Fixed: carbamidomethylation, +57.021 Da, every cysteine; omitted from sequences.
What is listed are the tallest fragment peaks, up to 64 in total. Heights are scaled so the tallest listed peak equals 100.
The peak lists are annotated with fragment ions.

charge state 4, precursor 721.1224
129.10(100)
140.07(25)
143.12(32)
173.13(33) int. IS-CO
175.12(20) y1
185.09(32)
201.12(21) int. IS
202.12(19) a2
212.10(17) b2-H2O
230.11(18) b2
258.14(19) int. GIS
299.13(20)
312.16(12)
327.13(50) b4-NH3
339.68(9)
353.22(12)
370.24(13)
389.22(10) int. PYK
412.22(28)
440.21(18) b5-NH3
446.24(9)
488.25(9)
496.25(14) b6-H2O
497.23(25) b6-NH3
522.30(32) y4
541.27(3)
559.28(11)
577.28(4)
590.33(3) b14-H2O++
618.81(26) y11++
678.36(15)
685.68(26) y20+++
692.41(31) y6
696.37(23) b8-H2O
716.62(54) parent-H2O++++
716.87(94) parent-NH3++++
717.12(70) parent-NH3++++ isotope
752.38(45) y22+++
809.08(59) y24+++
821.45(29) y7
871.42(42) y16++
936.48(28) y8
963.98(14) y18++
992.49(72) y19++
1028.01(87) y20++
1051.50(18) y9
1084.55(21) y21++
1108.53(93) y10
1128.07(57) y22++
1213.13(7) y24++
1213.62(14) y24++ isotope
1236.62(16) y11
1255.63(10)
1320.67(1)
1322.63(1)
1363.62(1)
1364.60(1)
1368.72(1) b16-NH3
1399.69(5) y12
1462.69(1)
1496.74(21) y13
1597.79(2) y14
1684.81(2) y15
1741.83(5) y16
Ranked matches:
#1 QTGGLGISIAGGKGSTPYKGDDEGIFISR - 99%
Mods: none
Molecular formula: C125H201N35O43
Calculated monoisotopic mass: 2880.4618 Da
Backbone bonds with an ion: 20 of 28
Residues whose order the peaks leave open: Q1-T2, G3-L5, G6-I7, G12-K13, G24-I25, F26-S28

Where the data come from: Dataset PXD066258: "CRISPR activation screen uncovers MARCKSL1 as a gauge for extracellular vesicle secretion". Sample source (organism): Homo sapiens. Protein digestion was performed with trypsin. Ions fragmented via HCD.